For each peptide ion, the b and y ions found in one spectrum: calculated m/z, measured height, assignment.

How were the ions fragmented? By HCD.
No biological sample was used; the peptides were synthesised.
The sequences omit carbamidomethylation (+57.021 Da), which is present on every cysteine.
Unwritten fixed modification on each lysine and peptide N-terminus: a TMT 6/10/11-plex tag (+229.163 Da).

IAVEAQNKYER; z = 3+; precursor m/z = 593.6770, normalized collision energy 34
175.1190 <759> (y1)
304.1616 <40> (y2)
343.2543 <350> (b1)
412.7450 <70> (y4^2+)
414.2914 <210> (b2)
467.2249 <60> (y3)
469.7665 <50> (y5^2+)
513.3598 <260> (b3)
533.7958 <40> (y6^2+)
569.3143 <999> (y7^2+)
633.8356 <120> (y8^2+)
642.4024 <639> (b4)
656.9031 <390> (b8^2+)
683.3698 <160> (y9^2+)
713.4395 <150> (b5)
718.8884 <669> (y10^2+)
738.4348 <160> (b9^2+)
802.9561 <649> (b10^2+)
841.4981 <50> (b6)

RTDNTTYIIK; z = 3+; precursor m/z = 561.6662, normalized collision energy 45
193.6393 <60> (b1^2+)
244.1631 <30> (b2^2+)
301.6766 <859> (b3^2+)
358.6981 <120> (b4^2+)
376.2757 <999> (y1)
386.2713 <70> (b1)
409.2219 <110> (b5^2+)
459.7458 <160> (b6^2+)
487.3190 <40> (b2)
489.3598 <829> (y2)
541.2774 <90> (b7^2+)
597.8195 <10> (b8^2+)
602.3459 <210> (b3)
602.4438 <270> (y3)
716.3889 <70> (b4)
765.5072 <120> (y4)
817.4365 <40> (b5)
918.4843 <90> (b6)
1081.5476 <90> (b7)
1194.6316 <10> (b8)

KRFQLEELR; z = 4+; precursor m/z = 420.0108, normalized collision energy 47
175.1190 <999> (y1)
248.5146 <60> (b2^3+)
288.2030 <849> (y2)
294.2177 <210> (b1^2+)
297.5374 <20> (b3^3+)
340.2236 <80> (b4^3+)
364.2050 <10> (y8^3+)
372.2682 <30> (b2^2+)
377.9183 <10> (b5^3+)
417.2456 <200> (y3)
420.9325 <30> (b6^3+)
445.8025 <350> (b3^2+)
509.8317 <40> (b4^2+)
546.2882 <180> (y4)
566.3738 <10> (b5^2+)
630.8951 <20> (b6^2+)
659.3723 <100> (y5)
787.4308 <40> (y6)
934.4993 <40> (y7)

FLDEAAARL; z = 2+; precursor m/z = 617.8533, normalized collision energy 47
132.1019 <30> (y1)
288.2030 <120> (y2)
359.2401 <50> (y3)
377.2386 <589> (b1)
430.2773 <70> (y4)
490.3227 <240> (b2)
501.3144 <260> (y5)
552.3060 <30> (b8^2+)
605.3496 <999> (b3)
630.3569 <420> (y6)
734.3922 <799> (b4)
745.3839 <170> (y7)
805.4293 <420> (b5)
858.4680 <60> (y8)
876.4664 <140> (b6)

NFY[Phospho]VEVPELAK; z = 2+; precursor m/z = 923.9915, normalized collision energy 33
344.2131 <360> (b1)
376.2757 <450> (y1)
447.3128 <240> (y2)
491.2816 <170> (b2)
557.3395 <20> (y8^2+)
560.3969 <190> (y3)
689.4395 <40> (y4)
734.3112 <190> (b3)
786.4922 <999> (y5)
833.3796 <150> (b4)
885.5607 <150> (y6)
962.4222 <350> (b5)
1014.6033 <120> (y7)
1061.4906 <470> (b6)
1113.6716 <80> (y8)
1287.5859 <40> (b8)
1356.7013 <30> (y9)
1400.6700 <20> (b9)
1471.7072 <20> (b10)
1503.7698 <30> (y10)

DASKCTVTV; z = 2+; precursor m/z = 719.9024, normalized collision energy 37
219.1339 <100> (y2)
345.1971 <350> (b1)
416.2343 <130> (b2)
430.7657 <120> (b4^2+)
503.2663 <80> (b3)
510.7811 <260> (b5^2+)
547.8075 <170> (y8^2+)
561.3049 <999> (b6^2+)
610.8391 <879> (b7^2+)
661.3629 <460> (b8^2+)
860.5242 <20> (b4)
1020.5548 <20> (b5)
1023.5706 <50> (y7)
1094.6077 <110> (y8)
1121.6025 <30> (b6)
1220.6709 <10> (b7)

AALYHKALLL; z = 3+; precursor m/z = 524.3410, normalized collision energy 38
132.1019 <25> (y1)
245.1860 <75> (y2)
301.2073 <50> (b1)
372.2444 <400> (b2)
393.2290 <725> (b5^2+)
429.3072 <125> (y4)
485.3285 <650> (b3)
571.8580 <200> (b6^2+)
607.3765 <225> (b7^2+)
648.3918 <999> (b4)
663.9185 <100> (b8^2+)
786.5651 <100> (y5)
923.6240 <25> (y6)

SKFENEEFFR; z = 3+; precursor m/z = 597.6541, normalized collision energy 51
175.1190 <999> (y1)
317.2022 <220> (b1)
322.1874 <150> (y2)
337.7337 <120> (b2^2+)
411.2679 <160> (b3^2+)
469.2558 <280> (y3)
475.7892 <340> (b4^2+)
532.8107 <290> (b5^2+)
597.3320 <120> (b6^2+)
598.2984 <150> (y4)
727.3409 <50> (y5)
841.3839 <80> (y6)
950.5712 <20> (b4)
970.4265 <30> (y7)
1064.6140 <30> (b5)
1117.4949 <50> (y8)

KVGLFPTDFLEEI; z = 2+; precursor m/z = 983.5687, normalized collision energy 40
132.1019 <40> (y1)
550.8652 <20> (b6^2+)
587.4281 <170> (b1)
601.3891 <60> (b7^2+)
658.9026 <999> (b8^2+)
686.4965 <70> (b2)
732.4368 <100> (b9^2+)
743.5180 <140> (b3)
788.9788 <20> (b10^2+)
853.5001 <10> (b11^2+)
856.6021 <220> (b4)
1003.6705 <220> (b5)
1201.7709 <10> (b7)
1316.7979 <110> (b8)
1463.8662 <10> (b9)

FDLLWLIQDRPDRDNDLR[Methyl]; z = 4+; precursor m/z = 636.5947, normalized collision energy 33
189.1346 <110> (y1)
302.2187 <979> (y2)
377.2386 <50> (b1)
390.8707 <350> (y9^3+)
401.7119 <270> (y6^2+)
459.2254 <30> (y7^2+)
492.2656 <210> (b2)
507.7518 <80> (y8^2+)
531.2885 <50> (y4)
547.2885 <40> (y13^3+)
585.8024 <50> (y9^2+)
605.3496 <190> (b3)
609.3150 <50> (y14^3+)
633.3544 <120> (b13^3+)
646.3155 <30> (y5)
671.6967 <40> (b14^3+)
684.7043 <120> (y16^3+)
718.4337 <320> (b4)
723.0467 <40> (y17^3+)
748.0533 <999> (b16^3+)
763.8871 <80> (y12^2+)
820.4291 <110> (y13^2+)
871.4774 <110> (b12^2+)
904.5130 <100> (b5)
913.4688 <30> (y14^2+)
1017.5970 <80> (b6)
1373.7666 <80> (b9)

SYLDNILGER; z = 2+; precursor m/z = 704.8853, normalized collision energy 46
175.1190 <869> (y1)
294.1792 <10> (y5^2+)
304.1616 <50> (y2)
317.2022 <440> (b1)
361.1830 <120> (y3)
474.2671 <110> (y4)
480.2656 <460> (b2)
587.3511 <60> (y5)
593.3496 <210> (b3)
701.3940 <400> (y6)
708.3766 <999> (b4)
816.4210 <50> (y7)
822.4195 <569> (b5)
929.5051 <30> (y8)
935.5035 <40> (b6)
1092.5684 <20> (y9)

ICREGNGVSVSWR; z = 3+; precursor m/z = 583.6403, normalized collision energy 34
175.1190 <999> (y1)
343.2543 <200> (b1)
394.7180 <100> (b4^2+)
448.2303 <200> (y3)
503.2849 <100> (b2)
508.7609 <100> (b7^2+)
547.2987 <200> (y4)
558.2951 <200> (b8^2+)
601.8111 <500> (b9^2+)
634.3307 <699> (y5)
651.3453 <300> (b10^2+)
694.8613 <799> (b11^2+)
703.8333 <100> (y12^2+)
733.3992 <100> (y6)
787.9010 <200> (b12^2+)
790.4206 <200> (y7)